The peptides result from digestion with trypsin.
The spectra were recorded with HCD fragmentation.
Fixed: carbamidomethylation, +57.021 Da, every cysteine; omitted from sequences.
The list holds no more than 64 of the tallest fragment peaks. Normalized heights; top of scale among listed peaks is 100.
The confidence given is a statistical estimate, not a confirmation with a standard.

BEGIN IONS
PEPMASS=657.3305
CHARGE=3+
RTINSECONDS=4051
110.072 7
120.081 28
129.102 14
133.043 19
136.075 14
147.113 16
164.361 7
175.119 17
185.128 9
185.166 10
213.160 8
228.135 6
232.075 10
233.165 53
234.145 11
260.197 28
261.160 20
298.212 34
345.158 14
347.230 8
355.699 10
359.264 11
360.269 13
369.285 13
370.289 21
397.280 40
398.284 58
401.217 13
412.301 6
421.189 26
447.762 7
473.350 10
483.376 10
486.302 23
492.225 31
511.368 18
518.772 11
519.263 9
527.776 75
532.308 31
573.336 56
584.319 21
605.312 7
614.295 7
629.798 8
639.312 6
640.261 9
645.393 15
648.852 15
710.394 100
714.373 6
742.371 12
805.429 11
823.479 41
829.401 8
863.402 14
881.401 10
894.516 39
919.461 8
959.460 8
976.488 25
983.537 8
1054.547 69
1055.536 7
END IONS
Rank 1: LVNHDNTSLGNCIGQLSK
Est. probability: 0.90
Other candidates: none found
Molecular formula: C81H136N26O29S
Intensity explained: 16%
Bonds covered: 9 of 17
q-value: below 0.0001
Marked peaks:
y1: 147.113
y2: 234.145
y3: 347.230
y5: 532.308
y6: 645.393
y7: 805.429
y8: 919.461
y9: 976.488
b2: 213.160
y1-H2O: 129.102
y9-NH3: 959.460
b8-H2O: 863.402
a2: 185.166
imm H: 110.072
imm C(cam): 133.043